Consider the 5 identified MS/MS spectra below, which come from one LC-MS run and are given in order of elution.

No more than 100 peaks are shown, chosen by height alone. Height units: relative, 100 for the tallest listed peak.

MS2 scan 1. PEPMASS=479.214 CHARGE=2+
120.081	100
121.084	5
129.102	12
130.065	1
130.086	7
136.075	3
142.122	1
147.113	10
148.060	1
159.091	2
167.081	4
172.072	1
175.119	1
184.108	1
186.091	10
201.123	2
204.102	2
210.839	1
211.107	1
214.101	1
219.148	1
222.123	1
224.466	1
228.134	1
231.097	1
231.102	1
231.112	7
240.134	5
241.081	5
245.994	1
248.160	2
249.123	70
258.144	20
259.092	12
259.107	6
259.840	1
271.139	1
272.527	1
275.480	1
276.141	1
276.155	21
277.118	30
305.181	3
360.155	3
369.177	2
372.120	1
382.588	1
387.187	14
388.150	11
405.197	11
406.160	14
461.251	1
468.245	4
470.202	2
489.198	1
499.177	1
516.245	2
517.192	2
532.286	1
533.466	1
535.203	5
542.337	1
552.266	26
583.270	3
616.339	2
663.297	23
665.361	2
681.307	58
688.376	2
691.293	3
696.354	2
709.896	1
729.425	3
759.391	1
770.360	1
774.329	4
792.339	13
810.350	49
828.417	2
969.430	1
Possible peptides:
1) FEEFEEK, 99%
Elemental formula: C44H60N8O16; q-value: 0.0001; Residues whose order the peaks leave open: none
Annotated peaks:
120.081 → Imm-F
121.084 → Imm-F isotope
129.102 → y1-H2O
130.086 → y1-NH3
147.113 → y1
231.097 → internal EE-CO
241.081 → internal EE-H2O
249.123 → a2
258.144 → y2-H2O
259.092 → internal EE
259.107 → b2-H2O
276.155 → y2
277.118 → b2
387.187 → y3-H2O
388.150 → b3-H2O
405.197 → y3
406.160 → b3
535.203 → internal EEFE
552.266 → y4
663.297 → y5-H2O
681.307 → y5
792.339 → y6-H2O
810.350 → y6

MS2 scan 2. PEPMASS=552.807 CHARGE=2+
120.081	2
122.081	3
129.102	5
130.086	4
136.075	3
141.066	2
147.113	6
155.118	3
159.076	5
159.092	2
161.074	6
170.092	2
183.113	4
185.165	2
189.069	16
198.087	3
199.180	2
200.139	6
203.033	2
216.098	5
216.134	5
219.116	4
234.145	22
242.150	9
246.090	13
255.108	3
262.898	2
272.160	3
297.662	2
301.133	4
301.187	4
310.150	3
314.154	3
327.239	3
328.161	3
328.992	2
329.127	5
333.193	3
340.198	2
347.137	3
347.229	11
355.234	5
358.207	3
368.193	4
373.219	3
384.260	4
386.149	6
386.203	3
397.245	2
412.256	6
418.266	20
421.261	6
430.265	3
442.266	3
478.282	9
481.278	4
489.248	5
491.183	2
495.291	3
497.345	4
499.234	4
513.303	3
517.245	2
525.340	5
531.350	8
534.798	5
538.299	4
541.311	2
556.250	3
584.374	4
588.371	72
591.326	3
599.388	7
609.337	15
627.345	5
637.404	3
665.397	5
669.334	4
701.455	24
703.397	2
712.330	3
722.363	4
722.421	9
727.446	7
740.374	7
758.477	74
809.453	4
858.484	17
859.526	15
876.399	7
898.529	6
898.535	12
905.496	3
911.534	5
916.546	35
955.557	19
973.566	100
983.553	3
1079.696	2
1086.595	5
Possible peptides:
1) MGGTGLGLAISK, 99%
Elemental formula: C47H85N13O15S; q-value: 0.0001; Residues whose order the peaks leave open: none
Annotated peaks:
129.102 → y1-H2O
130.086 → y1-NH3
141.066 → internal GT-H2O
147.113 → y1
159.076 → internal GT
161.074 → a2
189.069 → b2
198.087 → internal GGT-H2O
216.098 → internal GGT
216.134 → y2-H2O
234.145 → y2
242.150 → internal GLA
246.090 → b3
272.160 → internal TGL
329.127 → b4-H2O
347.137 → b4
347.229 → y3
355.234 → internal LGLA
386.149 → b5-H2O
418.266 → y4
421.261 → y9-H2O 2+
430.265 → y9 2+
478.282 → y11-H2O 2+
489.248 → a6
499.234 → b6-H2O
517.245 → b6
531.350 → y5
556.250 → b7-H2O
588.371 → y6
669.334 → b8-H2O
701.455 → y7
740.374 → b9-H2O
758.477 → y8
859.526 → y9
898.535 → y10-H2O
916.546 → y10
955.557 → y11-H2O
973.566 → y11

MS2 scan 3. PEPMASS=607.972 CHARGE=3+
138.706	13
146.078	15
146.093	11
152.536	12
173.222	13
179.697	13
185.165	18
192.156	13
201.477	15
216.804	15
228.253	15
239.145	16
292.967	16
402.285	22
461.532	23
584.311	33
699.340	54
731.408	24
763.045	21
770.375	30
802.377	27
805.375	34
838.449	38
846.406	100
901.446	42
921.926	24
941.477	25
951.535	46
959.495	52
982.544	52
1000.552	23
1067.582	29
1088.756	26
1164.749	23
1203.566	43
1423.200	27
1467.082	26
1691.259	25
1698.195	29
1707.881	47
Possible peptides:
1) IVATSFDEIFDGKDHK, 90%
Elemental formula: C82H124N20O27; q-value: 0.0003; Residues whose order the peaks leave open: I1-V2, A3-F6, D7-E8, G12-K16
Annotated peaks:
185.165 → a2
584.311 → y5
699.340 → y6
805.375 → y14 2+
846.406 → y7
941.477 → y8-H2O
959.495 → y8
1203.566 → y10

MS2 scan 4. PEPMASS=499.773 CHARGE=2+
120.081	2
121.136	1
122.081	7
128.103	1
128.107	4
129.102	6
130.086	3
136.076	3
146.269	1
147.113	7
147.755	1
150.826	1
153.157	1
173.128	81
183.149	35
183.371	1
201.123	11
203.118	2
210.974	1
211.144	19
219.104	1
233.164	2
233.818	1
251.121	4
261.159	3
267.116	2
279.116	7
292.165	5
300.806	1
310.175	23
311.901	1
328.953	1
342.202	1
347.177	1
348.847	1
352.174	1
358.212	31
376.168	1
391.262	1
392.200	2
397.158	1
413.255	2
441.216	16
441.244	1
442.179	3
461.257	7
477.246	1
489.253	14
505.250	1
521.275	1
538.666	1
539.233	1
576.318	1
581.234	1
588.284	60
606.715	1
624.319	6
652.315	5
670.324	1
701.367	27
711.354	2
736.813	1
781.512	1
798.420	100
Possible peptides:
1) SIPIFMYK, 99%
Elemental formula: C49H75N9O11S; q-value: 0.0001; Residues whose order the peaks leave open: S1-I2
Annotated peaks:
120.081 → Imm-F
129.102 → y1-H2O
130.086 → y1-NH3
136.076 → Imm-Y
147.113 → y1
173.128 → a2
183.149 → internal IP-CO
201.123 → b2
211.144 → internal IP
233.164 → internal IF-CO
251.121 → internal FM-CO
261.159 → internal IF
279.116 → internal FM
292.165 → y2-H2O
310.175 → y2
358.212 → internal PIF
392.200 → internal IFM
441.216 → y3
442.179 → internal FMY
489.253 → internal PIFM
588.284 → y4
652.315 → internal PIFMY
701.367 → y5
798.420 → y6

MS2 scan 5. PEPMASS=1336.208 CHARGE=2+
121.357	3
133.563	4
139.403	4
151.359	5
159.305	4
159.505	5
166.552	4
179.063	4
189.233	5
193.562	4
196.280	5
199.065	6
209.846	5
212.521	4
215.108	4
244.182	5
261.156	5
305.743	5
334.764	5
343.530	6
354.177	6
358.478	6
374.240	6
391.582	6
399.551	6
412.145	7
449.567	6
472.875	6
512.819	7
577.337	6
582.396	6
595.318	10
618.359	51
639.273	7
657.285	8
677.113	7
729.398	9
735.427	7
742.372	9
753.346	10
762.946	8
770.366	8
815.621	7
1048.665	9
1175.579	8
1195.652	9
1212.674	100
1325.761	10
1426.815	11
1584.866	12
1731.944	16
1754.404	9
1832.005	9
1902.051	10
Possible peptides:
1) LEDNANIAVFSATIPQQLQPFLNK, 90%
Elemental formula: C121H191N31O37; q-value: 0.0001; Residues whose order the peaks leave open: L1-N6, A8-V9, S11-A12, P15-Q19, P20-F21, N23-K24
Annotated peaks:
261.156 → y2
354.177 → internal PQQ
374.240 → y3
595.318 → internal PQQLQ
618.359 → y5
639.273 → b6-H2O
657.285 → b6
729.398 → y6-NH3
742.372 → a7
753.346 → b7-NH3
770.366 → b7
1195.652 → y10-NH3
1212.674 → y10
1325.761 → y11
1426.815 → y12
1584.866 → y14
1731.944 → y15
1902.051 → y17

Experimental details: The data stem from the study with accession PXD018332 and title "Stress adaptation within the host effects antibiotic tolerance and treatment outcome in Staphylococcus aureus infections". The sample comes from Staphylococcus aureus. The study asks how host-mediated stress (acidic pH, neutrophils, murine abscesses) and antibiotic treatment promote antibiotic-tolerant persisters in Staphylococcus aureus. Proteomics of insoluble protein fractions was used to link protein aggregation with dormancy and regrowth. Experimental condition: extract: insoluble protein fraction, trypsin digest. The digesting enzyme was trypsin. The peptides were measured on Q Exactive.